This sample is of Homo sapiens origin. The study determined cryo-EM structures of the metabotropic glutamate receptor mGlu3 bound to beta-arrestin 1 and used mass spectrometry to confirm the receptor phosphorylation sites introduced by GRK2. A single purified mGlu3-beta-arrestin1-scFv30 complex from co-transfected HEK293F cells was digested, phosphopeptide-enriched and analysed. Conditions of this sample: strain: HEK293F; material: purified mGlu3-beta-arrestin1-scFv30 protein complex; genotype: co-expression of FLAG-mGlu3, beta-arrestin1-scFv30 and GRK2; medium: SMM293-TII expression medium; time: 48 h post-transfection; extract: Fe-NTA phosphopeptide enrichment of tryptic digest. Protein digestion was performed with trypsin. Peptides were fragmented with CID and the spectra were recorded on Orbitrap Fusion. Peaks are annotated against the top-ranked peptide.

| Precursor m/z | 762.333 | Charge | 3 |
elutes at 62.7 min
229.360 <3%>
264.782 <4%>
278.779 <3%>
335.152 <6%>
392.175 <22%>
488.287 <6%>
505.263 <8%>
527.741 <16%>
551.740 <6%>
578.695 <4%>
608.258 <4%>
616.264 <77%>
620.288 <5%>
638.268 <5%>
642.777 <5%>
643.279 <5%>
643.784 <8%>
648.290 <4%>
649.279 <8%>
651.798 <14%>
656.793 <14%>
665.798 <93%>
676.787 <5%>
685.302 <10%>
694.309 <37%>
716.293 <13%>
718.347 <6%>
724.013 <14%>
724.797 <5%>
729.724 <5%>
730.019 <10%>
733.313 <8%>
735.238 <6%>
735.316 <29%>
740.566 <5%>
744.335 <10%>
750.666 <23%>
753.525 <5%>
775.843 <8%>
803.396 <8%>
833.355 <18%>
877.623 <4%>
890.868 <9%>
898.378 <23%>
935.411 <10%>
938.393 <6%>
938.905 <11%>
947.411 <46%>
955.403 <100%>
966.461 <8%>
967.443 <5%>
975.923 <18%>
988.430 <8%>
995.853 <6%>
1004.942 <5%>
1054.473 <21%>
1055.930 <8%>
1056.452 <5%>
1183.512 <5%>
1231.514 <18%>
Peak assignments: [(335.152, "y3 +GCR"), (392.175, "y4 +G"), (505.263, "y5 +I"), (620.288, "y6 +D"), (735.316, "y7 +D"), (898.378, "y8 +Y"), (955.403, "y9 +G"), (1054.473, "y10 +V"), (527.741, "y10++"), (1183.512, "y11 +E"), (649.279, "y12++ +N"), (988.430, "b8"), (551.740, "b9++ +N"), (1231.514, "b10 +E"), (616.264, "b10++"), (665.798, "b11++ +V"), (694.309, "b12++ +G"), (775.843, "b13++ +Y"), (833.355, "b14++ +D"), (890.868, "b15++ +D"), (947.411, "b16++ +I"), (975.923, "b17++ +G"), (1055.930, "b19++ +GC"), (656.793, "b11-H2O++"), (685.302, "b12-H2O++"), (938.905, "b16-NH3++")]
Shortlist:
#1 REDEEESLNEVGYDDIGGCR | firm
Modified residues: none
From protein: Transitional endoplasmic reticulum ATPase (VCP, P55072)
Species: Homo sapiens
Order not fixed by the main ion series: R1-L8, G18-C19